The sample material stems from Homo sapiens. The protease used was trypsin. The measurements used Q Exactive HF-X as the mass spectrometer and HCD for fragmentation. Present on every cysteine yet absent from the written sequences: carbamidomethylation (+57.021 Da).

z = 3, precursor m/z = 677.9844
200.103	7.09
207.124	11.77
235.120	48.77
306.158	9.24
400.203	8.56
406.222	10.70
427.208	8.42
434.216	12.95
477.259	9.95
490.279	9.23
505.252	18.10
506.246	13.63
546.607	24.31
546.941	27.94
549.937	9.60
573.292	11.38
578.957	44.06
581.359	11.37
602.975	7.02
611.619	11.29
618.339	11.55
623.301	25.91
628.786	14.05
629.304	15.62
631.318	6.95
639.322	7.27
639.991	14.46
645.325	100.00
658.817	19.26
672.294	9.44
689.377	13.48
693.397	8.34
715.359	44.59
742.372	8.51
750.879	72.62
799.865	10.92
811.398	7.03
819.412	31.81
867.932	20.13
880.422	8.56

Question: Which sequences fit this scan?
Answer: AGAPHALAPHPDRFS(ph)HDR
Est. probability: 99%

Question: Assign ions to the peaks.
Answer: 427.208: y3; 672.294: y10^2; 799.865: y13^2; 611.619: y15^3; 200.103: b3; 434.216: b5; 505.252: b6; 618.339: b7; 689.377: b8; 400.203: y6-H3PO4^2; 506.246: y8-H3PO4^2; 623.301: y10-H3PO4^2; 658.817: y11-H3PO4^2; 715.359: y12-H3PO4^2; 750.879: y13-H3PO4^2; 819.412: y14-H3PO4^2; 867.932: y15-H3PO4^2; 880.422: b17-H3PO4^2; 406.222: a5; 477.259: a6; 645.325: precursor-H3PO4^3; 207.124: PH-CO internal; 235.120: PH internal; 306.158: APH internal; 490.279: PHALA internal